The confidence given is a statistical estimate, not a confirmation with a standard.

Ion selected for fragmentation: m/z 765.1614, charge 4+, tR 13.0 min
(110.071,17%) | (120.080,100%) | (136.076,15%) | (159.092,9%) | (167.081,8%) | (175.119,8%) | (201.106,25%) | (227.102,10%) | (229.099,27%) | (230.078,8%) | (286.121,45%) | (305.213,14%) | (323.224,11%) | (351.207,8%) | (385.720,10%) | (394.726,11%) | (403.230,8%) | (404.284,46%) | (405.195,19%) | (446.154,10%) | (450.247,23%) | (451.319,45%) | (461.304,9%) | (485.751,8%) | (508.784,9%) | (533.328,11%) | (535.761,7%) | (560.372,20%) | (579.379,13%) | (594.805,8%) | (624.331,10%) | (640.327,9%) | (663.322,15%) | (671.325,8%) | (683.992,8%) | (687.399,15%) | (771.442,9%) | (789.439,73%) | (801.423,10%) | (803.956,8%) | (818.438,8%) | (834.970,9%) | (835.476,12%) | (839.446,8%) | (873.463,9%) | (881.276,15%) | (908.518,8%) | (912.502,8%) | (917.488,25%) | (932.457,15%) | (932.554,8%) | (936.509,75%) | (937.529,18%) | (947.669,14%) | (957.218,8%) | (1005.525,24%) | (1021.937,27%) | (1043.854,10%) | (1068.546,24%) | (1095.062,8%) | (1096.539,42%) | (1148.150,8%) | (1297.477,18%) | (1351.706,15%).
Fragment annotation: 451.319 [y(1)], 579.379 [y(2)], 404.284 [b(1)], 687.399 [b(4)], 917.488 [b(6)], 120.080 [F immonium], 136.076 [Y immonium], 305.213 [intact tag]
Interpretation: [+304.2071]-VPADTEVVC[+57.0215]APPTAYIDFARQK[+304.2071] via the M+1 peak (confidence 30%) / [+304.2071]-VPADTEVVC[+57.0215]APPTAYIDFAR[+0.9840]QK[+304.2071] (confidence 5%)
A deamidated peptide is hard to tell from a heavier isotope of the unmodified one.
Measured neutral mass: 3056.616 Da (M+1 peak)

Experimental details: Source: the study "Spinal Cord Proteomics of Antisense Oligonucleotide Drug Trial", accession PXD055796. The sample material stems from Homo sapiens. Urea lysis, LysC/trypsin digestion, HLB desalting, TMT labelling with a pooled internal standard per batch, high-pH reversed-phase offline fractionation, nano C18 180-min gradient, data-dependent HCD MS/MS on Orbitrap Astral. Experimental condition: run type: fraction series; material: spinal cord tissue; extract: high-pH reversed-phase peptide fraction; fraction: 86. Proteins were subjected to digestion with trypsin. Data were collected with HCD fragmentation on Orbitrap Astral.